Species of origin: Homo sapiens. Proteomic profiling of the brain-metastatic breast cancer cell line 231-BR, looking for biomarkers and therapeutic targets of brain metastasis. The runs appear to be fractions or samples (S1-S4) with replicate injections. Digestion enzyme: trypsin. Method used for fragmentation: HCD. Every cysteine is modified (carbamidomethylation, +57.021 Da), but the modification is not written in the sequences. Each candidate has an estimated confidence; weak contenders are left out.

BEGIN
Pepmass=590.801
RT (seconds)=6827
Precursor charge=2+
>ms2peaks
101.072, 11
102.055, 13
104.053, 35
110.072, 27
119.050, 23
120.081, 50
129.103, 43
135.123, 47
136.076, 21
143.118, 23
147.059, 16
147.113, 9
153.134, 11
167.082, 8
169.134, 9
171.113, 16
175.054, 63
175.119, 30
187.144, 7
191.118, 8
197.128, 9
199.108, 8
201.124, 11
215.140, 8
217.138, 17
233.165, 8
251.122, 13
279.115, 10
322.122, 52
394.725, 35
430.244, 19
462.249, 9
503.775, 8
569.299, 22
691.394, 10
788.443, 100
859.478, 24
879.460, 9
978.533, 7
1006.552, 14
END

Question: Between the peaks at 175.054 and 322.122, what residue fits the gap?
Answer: Gap: 147.068 | Match: phenylalanine (F) | Residue mass: 147.068

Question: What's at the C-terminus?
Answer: R = arginine.

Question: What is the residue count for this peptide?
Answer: It contains 9 residues.

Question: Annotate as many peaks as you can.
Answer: y1 +R (175.119) | y3 +TW (462.249) | y5 +TK (691.394) | y6 +P (788.443) | y6^2+ (394.725) | y7 +A (859.478) | y7^2+ (430.244) | y8 +F (1006.552) | y8^2+ (503.775) | b1 +[Carbamyl]-M (175.054) | b2 +F (322.122) | a1 (147.059) | internal-PT-CO (171.113) | internal-PT (199.108) | imm(M) (104.053) | imm(F) (120.081)

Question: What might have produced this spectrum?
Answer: [Carbamyl]-MFAPTKTWR - 0.99

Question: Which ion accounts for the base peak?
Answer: Peak m/z 788.443 -> y6: the last 6 residues (PTKTWR), charge 1+.

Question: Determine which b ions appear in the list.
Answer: b1 and b2.